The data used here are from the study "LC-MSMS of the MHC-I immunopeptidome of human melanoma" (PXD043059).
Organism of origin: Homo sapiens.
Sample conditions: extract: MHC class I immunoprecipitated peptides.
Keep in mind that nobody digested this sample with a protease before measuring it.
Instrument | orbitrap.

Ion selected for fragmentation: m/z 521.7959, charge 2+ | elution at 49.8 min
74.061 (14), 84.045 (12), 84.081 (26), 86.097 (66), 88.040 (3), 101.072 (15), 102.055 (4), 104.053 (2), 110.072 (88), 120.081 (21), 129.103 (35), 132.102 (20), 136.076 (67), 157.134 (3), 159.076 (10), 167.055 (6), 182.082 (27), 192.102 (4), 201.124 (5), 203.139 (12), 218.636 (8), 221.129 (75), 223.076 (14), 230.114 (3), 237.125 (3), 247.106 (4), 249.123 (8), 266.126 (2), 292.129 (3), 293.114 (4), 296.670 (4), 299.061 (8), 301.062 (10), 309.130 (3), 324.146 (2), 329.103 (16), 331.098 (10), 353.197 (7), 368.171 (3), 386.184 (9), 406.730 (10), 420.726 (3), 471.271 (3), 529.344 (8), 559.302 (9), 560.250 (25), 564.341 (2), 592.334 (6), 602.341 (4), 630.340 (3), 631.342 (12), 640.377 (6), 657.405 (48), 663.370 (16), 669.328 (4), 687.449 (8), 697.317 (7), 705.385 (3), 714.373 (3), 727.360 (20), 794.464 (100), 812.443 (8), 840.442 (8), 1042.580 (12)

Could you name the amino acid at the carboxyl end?
Leucine or isoleucine, L/I.

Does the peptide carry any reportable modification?
Nope.

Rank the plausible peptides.
TFHQRGIAL, very high

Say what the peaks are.
74.061,a1
84.045,imm(Q-NH3)
86.097,imm(L/I)
101.072,imm(Q)
110.072,imm(H)
120.081,imm(F)
132.102,y1
203.139,y2
221.129,a2
249.123,b2
266.126,internal-HQ
368.171,b3-H2O
386.184,b3
420.726,b7^2+
471.271,y8^2+
529.344,y5
640.377,y6-NH3
657.405,y6
727.360,b6
794.464,y7
840.442,b7
1042.580,precursor

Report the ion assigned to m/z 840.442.
The ion observed at m/z 840.442 is b7. It represents the first 7 residues (TFHQRGI), charge 1+.